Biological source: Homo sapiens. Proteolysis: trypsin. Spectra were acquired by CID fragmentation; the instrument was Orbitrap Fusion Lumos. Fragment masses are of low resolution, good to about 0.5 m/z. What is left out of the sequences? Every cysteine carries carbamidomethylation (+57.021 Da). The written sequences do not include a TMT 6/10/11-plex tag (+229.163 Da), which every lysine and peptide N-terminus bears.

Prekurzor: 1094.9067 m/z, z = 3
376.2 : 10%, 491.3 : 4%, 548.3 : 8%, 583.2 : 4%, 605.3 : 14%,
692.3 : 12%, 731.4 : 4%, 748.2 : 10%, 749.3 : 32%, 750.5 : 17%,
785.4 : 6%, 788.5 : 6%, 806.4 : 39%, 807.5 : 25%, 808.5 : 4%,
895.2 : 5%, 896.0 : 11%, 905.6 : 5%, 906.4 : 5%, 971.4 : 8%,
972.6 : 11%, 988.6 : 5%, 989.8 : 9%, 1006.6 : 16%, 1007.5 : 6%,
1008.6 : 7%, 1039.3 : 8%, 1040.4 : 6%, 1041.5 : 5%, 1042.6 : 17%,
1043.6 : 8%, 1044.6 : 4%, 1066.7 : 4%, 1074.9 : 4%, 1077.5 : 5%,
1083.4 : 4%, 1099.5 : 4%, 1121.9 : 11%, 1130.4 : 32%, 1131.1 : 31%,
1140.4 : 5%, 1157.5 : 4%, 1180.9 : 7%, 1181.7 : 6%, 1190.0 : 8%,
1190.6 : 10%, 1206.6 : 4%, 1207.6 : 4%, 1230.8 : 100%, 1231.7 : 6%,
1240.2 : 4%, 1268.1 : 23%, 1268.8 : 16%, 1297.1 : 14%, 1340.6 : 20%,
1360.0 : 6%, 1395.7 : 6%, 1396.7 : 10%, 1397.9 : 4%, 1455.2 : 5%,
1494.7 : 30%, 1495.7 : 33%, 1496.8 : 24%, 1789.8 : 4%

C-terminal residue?
It is lysine (K).

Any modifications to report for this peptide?
No, there is none to report.

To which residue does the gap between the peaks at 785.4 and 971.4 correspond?
Subtraction gives 186.0, which matches the residue mass of tryptophan (W) (186.1).

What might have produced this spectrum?
NGVVDAWAGPAQVPEEGAVTVTVGGSGGDK (confident, 99%)

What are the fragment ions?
[(376.2, "y1"), (491.3, "y2"), (548.3, "y3"), (605.3, "y4"), (692.3, "y5"), (731.4, "y6-H2O"), (748.2, "b13^2"), (749.3, "y6"), (750.5, "y6+i"), (785.4, "b6"), (806.4, "y7"), (807.5, "y7+i"), (895.2, "y17^2"), (905.6, "y8"), (971.4, "b7"), (989.8, "b18^2"), (1006.6, "y9"), (1007.5, "y9+i"), (1008.6, "y19^2"), (1039.3, "b19^2"), (1042.6, "b8"), (1043.6, "b8+i"), (1099.5, "b9"), (1130.4, "b21-H2O^2"), (1190.0, "b22^2"), (1206.6, "y11"), (1268.1, "b24^2"), (1395.7, "b12"), (1396.7, "b28^2"), (1494.7, "b13"), (1495.7, "b13+i")]

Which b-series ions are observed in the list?
b6, b7, b8, b9, b12, b13, b18, b19, b22, b24 and b28.

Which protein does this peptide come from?
Leukosialin (SPN, P16150), residues 297 to 326.

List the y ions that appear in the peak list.
y1, y2, y3, y4, y5, y6, y7, y8, y9, y11, y17 and y19.